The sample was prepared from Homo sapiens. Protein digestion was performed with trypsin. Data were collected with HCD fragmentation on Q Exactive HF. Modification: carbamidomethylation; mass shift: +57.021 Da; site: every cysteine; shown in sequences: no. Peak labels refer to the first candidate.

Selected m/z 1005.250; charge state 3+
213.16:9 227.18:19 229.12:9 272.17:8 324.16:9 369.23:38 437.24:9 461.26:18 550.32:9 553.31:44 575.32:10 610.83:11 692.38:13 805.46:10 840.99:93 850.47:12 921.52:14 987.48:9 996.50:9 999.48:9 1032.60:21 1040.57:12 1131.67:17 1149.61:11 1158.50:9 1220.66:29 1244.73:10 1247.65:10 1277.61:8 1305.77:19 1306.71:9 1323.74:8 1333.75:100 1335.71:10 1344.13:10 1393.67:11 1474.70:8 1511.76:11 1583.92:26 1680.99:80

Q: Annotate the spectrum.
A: y2+ +PR = 272.17; y3+ +P = 369.23; y6+ +SHV = 692.38; y7+ +L = 805.46; y9+ +QV = 1032.60; y10+ +V = 1131.67; y11+ +L = 1244.73; y14+ +PEL = 1583.92; y15+ +P = 1680.99; y15++ = 840.99; b5+ = 553.31; b8+ +PSL = 850.47; b9+ +A = 921.52; b9++ = 461.26; b11+ +LD = 1149.61; b11++ = 575.32; b12+ +A = 1220.66; b12++ = 610.83; b13+ +L = 1333.75; internal LV = 213.16; internal LL = 227.18; internal LD = 229.12; internal PPE = 324.16; internal LPPE = 437.24; internal PPELL = 550.32

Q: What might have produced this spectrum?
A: RLPADPSLALDALPPELLVQVLSHVPPR
Est. probability: 99%

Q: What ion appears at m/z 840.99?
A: The ion observed at m/z 840.99 is y15++. It represents the last 15 residues (PPELLVQVLSHVPPR), charge 2+.

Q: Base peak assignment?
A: The signal at m/z 1333.75 is annotated b13+: the first 13 residues (RLPADPSLALDAL), charge 1+.